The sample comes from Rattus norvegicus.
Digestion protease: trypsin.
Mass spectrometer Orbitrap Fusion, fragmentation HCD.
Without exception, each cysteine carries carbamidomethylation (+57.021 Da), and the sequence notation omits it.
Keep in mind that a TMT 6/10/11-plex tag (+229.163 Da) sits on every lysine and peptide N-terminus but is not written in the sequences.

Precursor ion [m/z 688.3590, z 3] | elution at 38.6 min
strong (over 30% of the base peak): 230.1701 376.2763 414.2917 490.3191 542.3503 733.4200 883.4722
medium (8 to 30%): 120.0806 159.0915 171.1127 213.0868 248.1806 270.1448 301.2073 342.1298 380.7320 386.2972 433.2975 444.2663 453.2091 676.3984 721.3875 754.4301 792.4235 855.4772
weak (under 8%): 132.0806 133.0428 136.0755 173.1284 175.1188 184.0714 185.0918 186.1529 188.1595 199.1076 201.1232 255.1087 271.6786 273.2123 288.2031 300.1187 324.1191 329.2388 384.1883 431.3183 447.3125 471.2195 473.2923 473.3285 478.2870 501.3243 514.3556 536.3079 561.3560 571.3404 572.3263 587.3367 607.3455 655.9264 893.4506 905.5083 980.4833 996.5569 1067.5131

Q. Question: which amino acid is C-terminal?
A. Lysine (K).

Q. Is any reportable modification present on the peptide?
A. The answer is no.

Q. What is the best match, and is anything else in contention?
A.
- AIQPDELSSCGWNK (prob. 99%)

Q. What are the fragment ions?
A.
y1	376.28
y2	490.32
y3	676.40
y4	733.42
y5	893.45
y6	980.48
y7	1067.51
b1	301.21
b2	414.29
b3	542.35
b5	754.43
b6	883.47
b7	996.56
y2-NH3	473.29
a1	273.21
a2	386.30
a3	514.36
a6	855.48
LS-CO internal	173.13
PD-CO internal	185.09
LS internal	201.12
PD internal	213.09
PDE-H2O internal	324.12
PDE internal	342.13
immonium C(cam)	133.04
immonium W	159.09
cleaved tag	230.17

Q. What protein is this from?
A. Ral GEF with PH domain and SH3 binding motif 2 (Ralgps2, A0A0G2JTI5), residues 67 to 80.

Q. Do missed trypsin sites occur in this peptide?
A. No, none.